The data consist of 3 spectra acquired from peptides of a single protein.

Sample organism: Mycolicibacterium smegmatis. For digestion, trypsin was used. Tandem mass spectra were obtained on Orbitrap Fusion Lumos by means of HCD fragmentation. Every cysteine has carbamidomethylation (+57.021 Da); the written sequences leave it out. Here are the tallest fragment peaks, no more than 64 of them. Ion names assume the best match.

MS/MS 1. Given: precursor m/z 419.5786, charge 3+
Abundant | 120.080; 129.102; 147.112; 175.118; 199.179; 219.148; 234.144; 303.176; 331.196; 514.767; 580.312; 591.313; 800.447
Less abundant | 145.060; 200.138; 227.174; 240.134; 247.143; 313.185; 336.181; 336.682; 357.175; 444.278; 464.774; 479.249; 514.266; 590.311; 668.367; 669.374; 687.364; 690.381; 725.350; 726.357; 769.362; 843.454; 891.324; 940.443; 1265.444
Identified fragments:
147.112  y1 +K
234.144  y2 +S
331.196  y3 +P
444.278  y4 +L
687.364  y6 +DQ
800.447  y7 +L
464.774  y8++ +K
145.060  b2 +GS
129.102  y1-H2O
313.185  y3-H2O
240.134  b3-H2O
357.175  int. LDQ
Proposed peptide: GSLAKLDQLPSK, 99%

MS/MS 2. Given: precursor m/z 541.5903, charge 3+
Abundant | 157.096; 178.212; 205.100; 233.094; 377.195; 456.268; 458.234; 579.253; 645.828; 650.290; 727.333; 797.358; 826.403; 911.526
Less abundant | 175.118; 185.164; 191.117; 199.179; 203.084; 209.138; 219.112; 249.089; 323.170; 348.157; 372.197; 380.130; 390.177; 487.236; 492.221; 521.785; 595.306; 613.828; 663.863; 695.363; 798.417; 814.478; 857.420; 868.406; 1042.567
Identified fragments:
175.118  y1 +R
377.195  y3 +MA
492.221  y4 +D
579.253  y5 +S
650.290  y6 +A
797.358  y7 +F
458.234  b4
727.333  b7 +PDG
826.403  b8 +V
487.236  b9++ +F
390.177  y7-H2O++
157.096  int. GV
191.117  int. FA-CO
203.084  int. MA
219.112  int. FA
Proposed peptide: RSVDPDGVFASDMAR, 99%

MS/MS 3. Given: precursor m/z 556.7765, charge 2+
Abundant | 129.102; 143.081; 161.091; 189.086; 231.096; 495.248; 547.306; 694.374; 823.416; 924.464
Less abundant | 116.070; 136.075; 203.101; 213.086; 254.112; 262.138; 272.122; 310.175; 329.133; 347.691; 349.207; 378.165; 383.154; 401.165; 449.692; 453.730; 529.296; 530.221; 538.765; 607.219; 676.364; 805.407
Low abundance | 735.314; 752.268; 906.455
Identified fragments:
349.207  y3 +TTK
547.306  y5 +PT
694.374  y6 +F
347.691  y6++
823.416  y7 +E
924.464  y8 +T
189.086  b2 +ST
129.102  y1-H2O
529.296  y5-H2O
676.364  y6-H2O
805.407  y7-H2O
906.455  y8-H2O
453.730  y8-H2O++
272.122  b3-H2O
401.165  b4-H2O
161.091  a2
262.138  a3
203.101  int. TT
213.086  int. TE-H2O
231.096  int. TE
378.165  int. TEF
Proposed peptide: STTEFPTTTK, 99%

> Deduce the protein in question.
Decaprenylphosphoryl-beta-D-ribose oxidase (dprE1, A0R607).

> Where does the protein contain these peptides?
STTEFPTTTK (2-11), GSLAKLDQLPSK (247-258), RSVDPDGVFASDMAR (441-455).

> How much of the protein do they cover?
8% of the protein: 37 of 460 residues.